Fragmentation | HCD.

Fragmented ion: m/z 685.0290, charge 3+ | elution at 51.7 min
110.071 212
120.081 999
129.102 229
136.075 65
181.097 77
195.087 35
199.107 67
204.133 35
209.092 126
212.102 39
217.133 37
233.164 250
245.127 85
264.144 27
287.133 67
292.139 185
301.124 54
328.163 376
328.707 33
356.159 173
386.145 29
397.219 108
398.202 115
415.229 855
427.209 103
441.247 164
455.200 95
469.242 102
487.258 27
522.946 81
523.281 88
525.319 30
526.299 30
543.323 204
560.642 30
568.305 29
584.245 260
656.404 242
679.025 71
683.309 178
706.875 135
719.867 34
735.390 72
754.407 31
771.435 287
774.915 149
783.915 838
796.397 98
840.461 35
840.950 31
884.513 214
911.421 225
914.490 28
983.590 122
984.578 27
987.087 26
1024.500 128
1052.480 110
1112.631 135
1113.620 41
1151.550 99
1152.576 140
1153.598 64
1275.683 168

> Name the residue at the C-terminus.
It is lysine (K).

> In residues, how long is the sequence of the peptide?
Number of residues: 18.

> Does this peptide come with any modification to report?
No.

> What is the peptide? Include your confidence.
1. EPFLPGHYEVLDLKPNGK	0.99

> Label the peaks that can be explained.
110.071 -> imm. H, 120.081 -> imm. F, 129.102 -> y1-H2O, 136.075 -> imm. Y, 195.087 -> GH internal, 199.107 -> a2, 204.133 -> y2, 209.092 -> b2-H2O, 212.102 -> PN internal, 217.133 -> PF-CO internal, 245.127 -> PF internal, 292.139 -> PGH internal, 328.707 -> y6^2, 356.159 -> b3-H2O, 397.219 -> y4-H2O, 398.202 -> y4-NH3, 415.229 -> y4, 455.200 -> PGHY internal, 469.242 -> b4-H2O, 487.258 -> b4, 526.299 -> y5-NH3, 543.323 -> y5, 560.642 -> y15^3, 584.245 -> PGHYE internal, 656.404 -> y6, 679.025 -> p-H2O^3, 683.309 -> PGHYEV internal, 706.875 -> y12^2, 735.390 -> y13^2, 754.407 -> y7-NH3, 771.435 -> y7, 774.915 -> y14-H2O^2, 783.915 -> y14^2, 840.461 -> y15^2, 884.513 -> y8, 983.590 -> y9, 1052.480 -> b9-H2O, 1112.631 -> y10, 1151.550 -> b10-H2O, 1275.683 -> y11